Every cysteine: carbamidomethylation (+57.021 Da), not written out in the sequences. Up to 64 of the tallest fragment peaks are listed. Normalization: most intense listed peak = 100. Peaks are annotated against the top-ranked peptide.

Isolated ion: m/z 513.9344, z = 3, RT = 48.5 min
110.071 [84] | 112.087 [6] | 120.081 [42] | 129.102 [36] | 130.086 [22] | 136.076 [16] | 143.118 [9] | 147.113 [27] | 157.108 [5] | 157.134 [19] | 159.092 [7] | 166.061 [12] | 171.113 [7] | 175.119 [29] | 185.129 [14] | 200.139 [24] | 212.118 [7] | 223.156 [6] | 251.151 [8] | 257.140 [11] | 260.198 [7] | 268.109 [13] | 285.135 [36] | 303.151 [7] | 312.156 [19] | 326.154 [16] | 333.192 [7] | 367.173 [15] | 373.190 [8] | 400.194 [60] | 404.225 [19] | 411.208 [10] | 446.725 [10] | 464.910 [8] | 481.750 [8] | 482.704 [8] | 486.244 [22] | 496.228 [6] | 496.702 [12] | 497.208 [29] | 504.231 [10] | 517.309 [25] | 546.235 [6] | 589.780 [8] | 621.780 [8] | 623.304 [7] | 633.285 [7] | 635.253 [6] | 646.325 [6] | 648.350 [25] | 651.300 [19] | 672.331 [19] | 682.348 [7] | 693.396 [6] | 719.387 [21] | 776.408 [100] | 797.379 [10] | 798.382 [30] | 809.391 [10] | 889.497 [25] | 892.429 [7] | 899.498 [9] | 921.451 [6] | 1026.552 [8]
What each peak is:
110.071 → imm(H)
112.087 → imm(R-NH3)
120.081 → imm(F)
143.118 → int LG-CO
157.108 → y1-H2O
171.113 → int LG
175.119 → y1
223.156 → int HL-CO
251.151 → int HL
257.140 → a2
285.135 → b2
326.154 → b5(2+)
367.173 → int HTQ
373.190 → int LGAM
404.225 → y3
411.208 → b7(2+)
446.725 → b8(2+)
464.910 → y12(3+)
496.228 → b4-H2O
504.231 → int HTQH
517.309 → y4
623.304 → a5
633.285 → b5-H2O
648.350 → y5
651.300 → b5
719.387 → y6
776.408 → y7
889.497 → y8
1026.552 → y9
First choice: FHTQHLGAMLTQR
Chance of being right: 99%
Mods: none
Matched intensity: 53%
Backbone bonds with an ion: 10 of 12
Cleavage: one end was not made by the enzyme

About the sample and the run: Enzyme: trypsin. Spectra were recorded on Orbitrap Exploris 480 using HCD fragmentation.